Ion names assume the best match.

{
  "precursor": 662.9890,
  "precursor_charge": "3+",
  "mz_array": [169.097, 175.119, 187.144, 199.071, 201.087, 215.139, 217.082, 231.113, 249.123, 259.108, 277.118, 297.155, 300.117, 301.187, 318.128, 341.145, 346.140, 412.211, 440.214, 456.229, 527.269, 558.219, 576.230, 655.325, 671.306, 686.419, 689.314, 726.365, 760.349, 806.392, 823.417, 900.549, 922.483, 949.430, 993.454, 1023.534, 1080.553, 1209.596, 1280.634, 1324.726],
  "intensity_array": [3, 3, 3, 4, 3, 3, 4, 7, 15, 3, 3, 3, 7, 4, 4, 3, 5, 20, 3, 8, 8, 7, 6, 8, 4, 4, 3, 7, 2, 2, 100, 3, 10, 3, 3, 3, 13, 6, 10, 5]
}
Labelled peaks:
m/z 175.12: y1
m/z 456.23: y4
m/z 527.27: y5
m/z 655.33: y6
m/z 726.37: y7
m/z 823.42: y8
m/z 412.21: y8(2+)
m/z 922.48: y9
m/z 1023.53: y10
m/z 1080.55: y11
m/z 1209.60: y12
m/z 1280.63: y13
m/z 277.12: b2
m/z 806.39: y8-17
m/z 259.11: b2-18
m/z 346.14: b3-18
m/z 576.23: b5-18
m/z 689.31: b6-18
m/z 760.35: b7-18
m/z 249.12: a2
m/z 169.10: int PA
m/z 187.14: int TL-28
m/z 199.07: int SE-18
m/z 201.09: int AE
m/z 215.14: int TL
m/z 217.08: int SE
m/z 297.16: int PAQ
m/z 300.12: int SET-18
m/z 318.13: int SET
Peptide candidates:
1) EFSETLAEGTVPAQAGSHR, probability 0.99
Modifications: none
Elemental formula: C84H131N25O31
Monoisotopic mass: 1985.9443 Da
Bonds covered: 12 of 18
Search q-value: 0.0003
Observed mass: 1985.945 Da

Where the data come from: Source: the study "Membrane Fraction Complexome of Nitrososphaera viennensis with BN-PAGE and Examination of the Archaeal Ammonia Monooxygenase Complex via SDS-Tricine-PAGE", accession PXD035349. Species of origin: Nitrososphaera viennensis EN76. Sample details: strain: EN76; material: membrane fraction; medium: freshwater medium with ammonium chloride and pyruvate; setting: continuous bioreactor culture; extract: n-dodecyl-beta-D-maltoside solubilised membrane proteins, gel bands. The peptides result from digestion with trypsin. Mass spectrometer used: Q Exactive HF. Multiply charged fragments may be listed at their singly charged m/z, since the data were charge-deconvoluted.